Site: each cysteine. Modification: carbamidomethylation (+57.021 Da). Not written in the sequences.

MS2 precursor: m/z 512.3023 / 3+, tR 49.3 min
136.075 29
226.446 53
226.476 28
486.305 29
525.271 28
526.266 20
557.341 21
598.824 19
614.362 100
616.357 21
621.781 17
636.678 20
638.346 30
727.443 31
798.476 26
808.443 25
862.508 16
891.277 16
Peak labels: y4 at 486.305 | b5 at 525.271 | y5 at 557.341 | y6 at 614.362 | b6 at 638.346 | y7 at 727.443 | y8 at 798.476 | b8 at 808.443
Likeliest peptide: LPADQIVALGALTPR [0.99]
Elemental formula: C69H119N19O20 | Theoretical neutral mass: 1533.8879 Da | Precursor mass error: -1.8 ppm | Matched intensity: 55% | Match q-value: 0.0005 | Neutral mass: 1533.885 Da | Order not shown by the fragments: L1-Q5, L12-R15

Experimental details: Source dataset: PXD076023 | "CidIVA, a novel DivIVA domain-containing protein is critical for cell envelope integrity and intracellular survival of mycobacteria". Sample details: organism: Mycobacterium smegmatis; material: cell lysate immunoprecipitate; treatment: anti-FLAG pull-down; time: 12 h growth. Proteolytic enzyme: trypsin. Measured on orbitrap (HCD).